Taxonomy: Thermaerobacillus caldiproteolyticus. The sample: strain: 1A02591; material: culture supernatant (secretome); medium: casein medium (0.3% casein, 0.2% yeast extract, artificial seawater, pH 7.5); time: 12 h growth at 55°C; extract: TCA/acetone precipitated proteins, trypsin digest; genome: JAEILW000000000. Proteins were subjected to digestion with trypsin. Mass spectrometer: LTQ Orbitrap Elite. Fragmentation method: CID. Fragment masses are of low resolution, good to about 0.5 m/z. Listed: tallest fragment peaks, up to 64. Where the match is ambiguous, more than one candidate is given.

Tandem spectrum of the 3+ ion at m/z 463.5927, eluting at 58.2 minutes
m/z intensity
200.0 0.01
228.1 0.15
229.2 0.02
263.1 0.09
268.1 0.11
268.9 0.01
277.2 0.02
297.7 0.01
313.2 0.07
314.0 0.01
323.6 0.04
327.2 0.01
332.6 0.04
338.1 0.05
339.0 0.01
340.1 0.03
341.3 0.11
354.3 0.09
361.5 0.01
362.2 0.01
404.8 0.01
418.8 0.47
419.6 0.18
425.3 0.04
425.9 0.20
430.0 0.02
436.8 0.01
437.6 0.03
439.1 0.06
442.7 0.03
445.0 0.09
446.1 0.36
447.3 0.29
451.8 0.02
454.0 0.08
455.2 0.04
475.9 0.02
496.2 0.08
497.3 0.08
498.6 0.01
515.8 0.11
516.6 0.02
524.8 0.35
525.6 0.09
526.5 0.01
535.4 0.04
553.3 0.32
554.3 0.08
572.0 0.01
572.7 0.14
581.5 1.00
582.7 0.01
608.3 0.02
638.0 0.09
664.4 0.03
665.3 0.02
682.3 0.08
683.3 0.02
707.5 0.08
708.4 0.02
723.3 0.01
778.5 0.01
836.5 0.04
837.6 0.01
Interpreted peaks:
- 338.1: y2 +YR
- 439.1: y3 +T
- 496.2: y4 +G
- 553.3: y5 +G
- 277.2: y5^2
- 682.3: y6 +E
- 524.8: y9^2 +RPI
- 581.5: y10^2 +L
- 638.0: y11^2 +L
- 425.9: y11^3
- 445.0: y12^3 +G
- 228.1: b3 +GGL
- 341.3: b4 +L
- 497.3: b5 +R
- 707.5: b7 +PI
- 354.3: b7^2
- 836.5: b8 +E
- 418.8: b8^2
- 515.8: y9-H2O^2
- 554.3: y5 13C
- 683.3: y6 13C
- 708.4: b7 13C
- 837.6: b8 13C
Sequence: GGLLRPIEGGTYR (confidence 99%)
Precursor mass error: -0.7 ppm; Bond coverage: 10 of 12; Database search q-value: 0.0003; Protein match: Probable butyrate kinase (buk, A0A7V9Z3I8); Protein positions: 80-92; Observed mass: 1387.756 Da; Residues the ladder does not order: P6-I7, Y12-R13